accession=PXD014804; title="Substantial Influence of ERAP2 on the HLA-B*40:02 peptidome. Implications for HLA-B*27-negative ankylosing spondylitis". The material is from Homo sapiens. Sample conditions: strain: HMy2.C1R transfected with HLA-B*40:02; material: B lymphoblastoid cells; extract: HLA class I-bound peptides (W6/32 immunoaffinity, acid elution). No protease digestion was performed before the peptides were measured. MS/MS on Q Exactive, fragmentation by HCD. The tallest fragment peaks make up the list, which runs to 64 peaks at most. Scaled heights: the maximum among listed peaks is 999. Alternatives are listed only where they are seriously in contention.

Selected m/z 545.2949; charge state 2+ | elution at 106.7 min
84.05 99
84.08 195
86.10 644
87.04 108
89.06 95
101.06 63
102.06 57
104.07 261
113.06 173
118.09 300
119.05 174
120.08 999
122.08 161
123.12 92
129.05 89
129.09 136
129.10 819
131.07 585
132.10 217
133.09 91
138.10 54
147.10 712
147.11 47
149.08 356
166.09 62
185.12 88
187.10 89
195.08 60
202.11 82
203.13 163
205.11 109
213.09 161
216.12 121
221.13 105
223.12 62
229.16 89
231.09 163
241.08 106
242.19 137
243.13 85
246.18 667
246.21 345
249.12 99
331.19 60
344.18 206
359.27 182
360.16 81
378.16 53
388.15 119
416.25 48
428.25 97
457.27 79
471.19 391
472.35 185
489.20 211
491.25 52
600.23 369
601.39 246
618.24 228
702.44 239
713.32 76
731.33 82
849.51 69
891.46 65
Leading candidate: [-17.0265]-QEFTELLKV
Match probability: 99%
Chemical formula: C51H80N10O16
Error: -0.1 ppm
Bond coverage: 7 of 8
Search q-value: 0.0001
Species: Homo sapiens
Order not fixed by the main ion series: Q1-E2
Assignments: 118.09 is y1 | 246.18 is y2 | 359.27 is y3 | 472.35 is y4 | 601.39 is y5 | 702.44 is y6 | 849.51 is y7 | 241.08 is b2 | 388.15 is b3 | 489.20 is b4 | 618.24 is b5 | 731.33 is b6 | 229.16 is y2-NH3 | 416.25 is y7-H2O++ | 471.19 is b4-H2O | 600.23 is b5-H2O | 713.32 is b6-H2O | 84.05 is a1 | 213.09 is a2 | 360.16 is a3 | 221.13 is internal FT-CO | 242.19 is internal LK | 243.13 is internal EL | 249.12 is internal FT | 344.18 is internal TEL | 378.16 is internal EFT | 457.27 is internal TELL | 491.25 is internal FTEL | 84.08 is immonium K-NH3 | 86.10 is immonium L/I | 102.06 is immonium E | 120.08 is immonium F